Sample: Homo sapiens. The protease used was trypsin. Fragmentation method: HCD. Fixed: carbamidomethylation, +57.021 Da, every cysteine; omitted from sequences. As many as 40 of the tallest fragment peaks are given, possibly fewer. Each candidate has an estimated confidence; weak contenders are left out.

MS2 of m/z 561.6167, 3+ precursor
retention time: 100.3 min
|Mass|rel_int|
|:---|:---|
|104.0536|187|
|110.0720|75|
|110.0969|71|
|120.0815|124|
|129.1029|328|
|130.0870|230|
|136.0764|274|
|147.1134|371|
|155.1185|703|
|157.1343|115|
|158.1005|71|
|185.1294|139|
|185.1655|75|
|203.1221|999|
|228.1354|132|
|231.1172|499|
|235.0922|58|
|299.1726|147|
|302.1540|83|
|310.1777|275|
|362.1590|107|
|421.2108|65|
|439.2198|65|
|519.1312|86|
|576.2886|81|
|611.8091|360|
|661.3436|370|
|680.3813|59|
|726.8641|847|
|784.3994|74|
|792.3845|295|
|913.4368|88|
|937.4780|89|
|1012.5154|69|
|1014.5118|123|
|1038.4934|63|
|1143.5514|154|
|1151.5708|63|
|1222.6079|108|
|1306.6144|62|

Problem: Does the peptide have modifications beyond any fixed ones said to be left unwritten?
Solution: None to report.

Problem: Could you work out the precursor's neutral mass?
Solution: 1681.828 Da, from (m/z − 1.00728) × 3.

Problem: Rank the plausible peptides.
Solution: VMMVALGRSPSDEYK
P(correct): 99%

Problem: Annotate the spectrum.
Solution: {"imm(M)": 104.05, "y1-H2O": 129.10, "y1-NH3": 130.09, "imm(Y)": 136.08, "y1": 147.11, "internal AL-CO": 157.13, "internal AL": 185.13, "a2": 203.12, "b2": 231.12, "internal MVA": 302.15, "y2": 310.18, "b3": 362.16, "y3-H2O": 421.21, "y3": 439.22, "y10++": 576.29, "y11++": 611.81, "y12++": 661.34, "y13++": 726.86, "y14++": 792.38, "y9": 1038.49, "y10": 1151.57, "y11": 1222.61}